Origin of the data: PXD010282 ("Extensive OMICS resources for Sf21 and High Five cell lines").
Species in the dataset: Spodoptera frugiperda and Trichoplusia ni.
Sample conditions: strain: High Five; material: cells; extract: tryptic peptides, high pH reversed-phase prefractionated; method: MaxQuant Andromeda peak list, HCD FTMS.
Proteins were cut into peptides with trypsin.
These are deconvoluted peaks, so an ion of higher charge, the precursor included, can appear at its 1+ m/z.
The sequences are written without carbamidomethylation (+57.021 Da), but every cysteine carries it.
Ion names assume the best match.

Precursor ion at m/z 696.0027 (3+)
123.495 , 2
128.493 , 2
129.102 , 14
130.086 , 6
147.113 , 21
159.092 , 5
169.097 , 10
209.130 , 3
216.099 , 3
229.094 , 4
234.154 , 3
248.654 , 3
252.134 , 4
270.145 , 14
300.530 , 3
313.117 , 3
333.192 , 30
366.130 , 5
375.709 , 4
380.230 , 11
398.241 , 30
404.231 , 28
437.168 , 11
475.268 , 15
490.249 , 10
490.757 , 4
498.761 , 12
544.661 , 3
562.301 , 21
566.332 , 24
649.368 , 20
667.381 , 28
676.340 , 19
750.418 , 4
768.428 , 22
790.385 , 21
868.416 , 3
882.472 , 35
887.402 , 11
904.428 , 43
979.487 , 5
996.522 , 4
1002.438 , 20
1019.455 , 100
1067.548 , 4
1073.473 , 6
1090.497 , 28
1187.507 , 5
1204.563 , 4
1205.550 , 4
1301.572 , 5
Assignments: 147.113 y(1) +K, 333.192 y(2) +W, 404.231 y(3) +A, 475.268 y(4) +A, 562.301 y(5) +S, 676.340 y(6) +N, 790.385 y(7) +N, 904.428 y(8) +N, 1019.455 y(9) +D, 1090.497 y(10) +A, 398.241 b(4), 566.332 b(6) +PA, 667.381 b(7) +T, 768.428 b(8) +T, 882.472 b(9) +N, 996.522 b(10) +N, 498.761 b(10)++, 1067.548 b(11) +A, 129.102 y(1)-H2O, 130.086 y(1)-NH3, 887.402 y(8)-NH3, 1002.438 y(9)-NH3, 1073.473 y(10)-NH3, 1187.507 y(11)-NH3, 1301.572 y(12)-NH3, 209.130 b(2)-NH3, 380.230 b(4)-H2O, 649.368 b(7)-H2O, 750.418 b(8)-H2O, 375.709 b(8)-H2O++, 979.487 b(10)-NH3, 490.249 b(10)-NH3++, 868.416 b(18)-H2O++, 169.097 int. PA, 216.099 int. TN, 229.094 int. NN, 252.134 int. PAT-H2O, 270.145 int. PAT, 159.092 imm W
Best match: KPATPATTNNADNNNSAAWK
ID confidence: 99%
Could also be: -
Theoretical neutral mass: 2084.9875 Da; Precursor mass error: -0.6 ppm; Bond coverage: 15 of 19; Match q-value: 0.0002; Neutral mass: 2084.986 Da